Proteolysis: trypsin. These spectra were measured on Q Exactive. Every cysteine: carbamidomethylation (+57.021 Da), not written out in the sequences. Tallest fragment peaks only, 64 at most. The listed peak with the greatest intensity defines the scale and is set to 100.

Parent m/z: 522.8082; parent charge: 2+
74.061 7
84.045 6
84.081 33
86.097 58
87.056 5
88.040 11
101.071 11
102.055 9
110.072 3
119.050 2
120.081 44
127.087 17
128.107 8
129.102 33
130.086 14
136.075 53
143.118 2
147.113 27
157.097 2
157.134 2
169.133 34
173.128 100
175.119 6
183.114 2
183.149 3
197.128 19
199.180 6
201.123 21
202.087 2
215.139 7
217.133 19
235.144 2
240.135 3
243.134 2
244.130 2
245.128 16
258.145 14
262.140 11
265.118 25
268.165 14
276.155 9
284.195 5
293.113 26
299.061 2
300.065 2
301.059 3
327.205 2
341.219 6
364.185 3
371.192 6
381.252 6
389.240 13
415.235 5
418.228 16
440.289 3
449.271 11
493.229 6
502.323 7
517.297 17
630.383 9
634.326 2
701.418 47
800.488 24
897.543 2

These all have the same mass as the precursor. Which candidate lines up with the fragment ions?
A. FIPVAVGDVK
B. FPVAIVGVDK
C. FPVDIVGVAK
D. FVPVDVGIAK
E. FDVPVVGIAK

Candidate B. b and y ions matched in the spectrum: 5 for A, 11 for B, 6 for C, 4 for D and 3 for E.

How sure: secure, 99%
Fragment annotation: 86.097 (immonium L/I) | 701.418 (y7) | 120.081 (immonium F) | 84.081 (immonium K-NH3) | 129.102 (y1-H2O) | 147.113 (y1) | 800.488 (y8) | 217.133 (a2) | 517.297 (y5) | 245.128 (b2) | 418.228 (y4) | 130.086 (y1-NH3) | 268.165 (internal PVA) | 262.140 (y2) | 449.271 (y9(2+)) | 88.040 (immonium D) | 630.383 (y6) | 341.219 (internal AIVG) | 371.192 (internal VGVD) | 381.252 (internal PVAI) | 415.235 (b4) | 284.195 (internal VAI) | 244.130 (y2-H2O) | 897.543 (y9)